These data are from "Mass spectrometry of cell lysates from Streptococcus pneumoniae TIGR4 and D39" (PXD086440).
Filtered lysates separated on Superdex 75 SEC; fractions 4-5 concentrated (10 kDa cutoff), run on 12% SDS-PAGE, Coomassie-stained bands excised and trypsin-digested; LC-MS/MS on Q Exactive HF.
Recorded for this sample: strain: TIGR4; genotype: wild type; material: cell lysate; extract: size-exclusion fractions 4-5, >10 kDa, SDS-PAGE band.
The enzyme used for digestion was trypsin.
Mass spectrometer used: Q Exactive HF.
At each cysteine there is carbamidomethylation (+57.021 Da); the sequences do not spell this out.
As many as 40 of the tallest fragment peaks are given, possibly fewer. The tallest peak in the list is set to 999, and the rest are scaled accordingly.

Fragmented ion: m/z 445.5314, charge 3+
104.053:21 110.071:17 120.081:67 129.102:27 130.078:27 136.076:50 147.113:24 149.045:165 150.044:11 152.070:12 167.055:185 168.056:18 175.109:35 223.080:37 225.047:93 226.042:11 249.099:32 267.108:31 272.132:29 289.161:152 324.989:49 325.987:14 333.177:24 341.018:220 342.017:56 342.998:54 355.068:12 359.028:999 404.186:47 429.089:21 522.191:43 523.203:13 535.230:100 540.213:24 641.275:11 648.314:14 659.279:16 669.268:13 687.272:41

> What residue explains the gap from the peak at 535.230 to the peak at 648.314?
Gap 113.084: leucine or isoleucine (L/I), residue mass 113.084.

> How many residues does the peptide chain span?
The peptide is 11 residues long.

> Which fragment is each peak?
{"289.161": "y_2 +NR", "404.186": "y_3 +D", "535.230": "y_4 +M", "648.314": "y_5 +L", "267.108": "b_2 +EH", "540.213": "b_5 +GTD", "687.272": "b_6 +F", "272.132": "y_2-NH3", "249.099": "b_2-H2O", "522.191": "b_5-H2O", "669.268": "b_6-H2O", "659.279": "a_6", "104.053": "immonium M", "110.071": "immonium H", "120.081": "immonium F"}

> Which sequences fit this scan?
EHGTDFLMDNR
ID confidence: secure